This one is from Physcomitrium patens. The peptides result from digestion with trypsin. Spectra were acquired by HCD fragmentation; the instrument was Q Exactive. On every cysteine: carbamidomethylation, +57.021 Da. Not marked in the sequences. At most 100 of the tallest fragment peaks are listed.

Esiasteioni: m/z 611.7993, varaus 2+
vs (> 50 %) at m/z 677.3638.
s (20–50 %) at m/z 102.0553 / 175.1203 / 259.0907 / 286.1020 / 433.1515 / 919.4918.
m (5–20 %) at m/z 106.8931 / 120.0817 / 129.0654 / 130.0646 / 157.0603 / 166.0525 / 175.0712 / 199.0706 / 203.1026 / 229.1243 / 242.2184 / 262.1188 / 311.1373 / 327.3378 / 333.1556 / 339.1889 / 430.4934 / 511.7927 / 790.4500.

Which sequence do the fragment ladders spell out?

A precursor at m/z 611.7993 with charge 2+ means a neutral mass of 1221.584 Da.

The y-ion series, read from the C-terminus, with a start of 19.018 (water plus a proton):
y1 175.1203: +156.1025 = R
y? 677.3638: +502.2435 = an open gap
y? 790.4500: +113.0862 = L/I
y? 919.4918: +129.0418 = E
From the last y ion to the whole peptide (MH+): 303.10 = an open gap

Reading from the N-terminal end, the b series starts at a proton (1.007):
b2 175.0712: +174.0639 = tentatively S + S
b4 433.1515: +258.0803 = tentatively E + E

Given the precursor mass, the b ion at 175.0712 and the y ion at 919.4918 break bonds that are 129.04 apart: E

Together the steps give <174.0639>EEL<502.2435>R, with each open stretch written as its mass. Read L as L or I.

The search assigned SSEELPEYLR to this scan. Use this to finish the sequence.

Gap 174.0639 -> SS (174.064)
Gap 502.2435 -> PEYL (502.243)
Total: 1221.588 Da calculated, 1221.584 Da from the precursor.

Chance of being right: 0.99
Fragment assignments: y1 +R at 175.1203 | y5 at 677.3638 | y5^2 at 339.1889 | y6 +L at 790.4500 | y7 +E at 919.4918 | b2 +SS at 175.0712 | b4 +EE at 433.1515 | b2-18 at 157.0603 | b3-18 at 286.1020 | imm(E) at 102.0553